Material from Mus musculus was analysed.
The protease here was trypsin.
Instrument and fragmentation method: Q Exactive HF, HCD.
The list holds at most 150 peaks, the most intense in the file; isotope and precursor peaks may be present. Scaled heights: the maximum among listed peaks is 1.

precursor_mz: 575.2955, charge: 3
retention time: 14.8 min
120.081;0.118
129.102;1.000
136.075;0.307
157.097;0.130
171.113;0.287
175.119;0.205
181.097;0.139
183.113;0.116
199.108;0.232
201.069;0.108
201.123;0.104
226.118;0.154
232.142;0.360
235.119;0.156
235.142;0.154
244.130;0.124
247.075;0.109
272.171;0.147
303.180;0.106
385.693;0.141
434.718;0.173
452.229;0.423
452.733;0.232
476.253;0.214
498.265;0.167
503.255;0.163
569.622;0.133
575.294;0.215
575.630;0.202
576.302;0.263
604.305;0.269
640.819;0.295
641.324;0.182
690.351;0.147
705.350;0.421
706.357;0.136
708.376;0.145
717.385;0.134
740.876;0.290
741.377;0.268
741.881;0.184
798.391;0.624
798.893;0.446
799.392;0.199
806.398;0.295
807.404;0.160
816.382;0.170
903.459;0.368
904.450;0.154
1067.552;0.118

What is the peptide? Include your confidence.
KDTVEESARPHLEGR 99%

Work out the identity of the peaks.
175.119 = y1 | 181.097 = y3(2+) | 226.118 = b2-H2O | 232.142 = y2 | 244.130 = b2 | 503.255 = y9-NH3(2+) | 569.622 = parent-NH3(3+) | 575.294 = parent(3+) | 575.630 = parent(3+) isotope | 640.819 = y11(2+) | 641.324 = y11(2+) isotope | 690.351 = y12(2+) | 708.376 = y6 | 740.876 = y13(2+) | 741.377 = y13(2+) isotope | 741.881 = y13(2+) 2nd isotope | 798.391 = y14(2+) | 798.893 = y14(2+) isotope | 799.392 = y14(2+) 2nd isotope